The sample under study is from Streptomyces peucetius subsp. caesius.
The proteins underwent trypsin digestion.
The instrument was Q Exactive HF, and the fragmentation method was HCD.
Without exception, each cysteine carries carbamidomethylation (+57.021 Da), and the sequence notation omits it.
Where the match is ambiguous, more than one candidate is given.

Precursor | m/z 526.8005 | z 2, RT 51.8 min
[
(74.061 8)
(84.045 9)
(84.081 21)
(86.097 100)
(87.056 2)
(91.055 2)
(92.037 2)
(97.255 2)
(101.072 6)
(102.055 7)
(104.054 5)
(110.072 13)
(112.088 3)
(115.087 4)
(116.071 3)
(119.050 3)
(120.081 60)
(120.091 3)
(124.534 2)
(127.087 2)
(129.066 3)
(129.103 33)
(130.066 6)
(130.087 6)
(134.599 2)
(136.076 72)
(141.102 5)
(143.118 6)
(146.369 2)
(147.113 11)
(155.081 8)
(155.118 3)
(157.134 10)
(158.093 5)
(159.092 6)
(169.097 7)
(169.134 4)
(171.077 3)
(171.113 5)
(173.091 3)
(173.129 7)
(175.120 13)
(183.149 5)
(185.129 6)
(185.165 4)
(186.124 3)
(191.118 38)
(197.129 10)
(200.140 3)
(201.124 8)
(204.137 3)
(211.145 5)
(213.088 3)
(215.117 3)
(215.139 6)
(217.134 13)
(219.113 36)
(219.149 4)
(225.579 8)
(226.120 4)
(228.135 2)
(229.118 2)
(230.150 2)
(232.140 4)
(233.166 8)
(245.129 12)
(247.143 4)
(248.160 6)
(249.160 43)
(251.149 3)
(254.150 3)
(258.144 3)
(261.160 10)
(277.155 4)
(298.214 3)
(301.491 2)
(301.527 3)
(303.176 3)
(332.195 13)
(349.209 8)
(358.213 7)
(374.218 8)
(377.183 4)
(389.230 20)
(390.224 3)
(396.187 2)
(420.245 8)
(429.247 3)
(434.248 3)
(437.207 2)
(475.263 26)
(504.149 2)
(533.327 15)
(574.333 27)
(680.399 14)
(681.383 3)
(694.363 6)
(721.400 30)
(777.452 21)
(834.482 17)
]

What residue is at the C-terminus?
Arginine, i.e. R.

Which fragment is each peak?
175.120 (y(1) +R), 232.140 (y(2) +G), 303.176 (y(3) +A), 374.218 (y(4) +A), 475.263 (y(5) +T), 574.333 (y(6) +V), 721.400 (y(7) +F), 834.482 (y(8) +L), 219.113 (b(2) +AF), 332.195 (b(3) +L), 158.093 (y(1)-NH3), 215.117 (y(2)-NH3), 191.118 (a(2)), 74.061 (Imm-T), 86.097 (Imm-L/I), 112.088 (Imm-R-NH3), 120.081 (Imm-F)

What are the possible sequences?
AFLFVTAAGR
Match confidence: very strong, 99%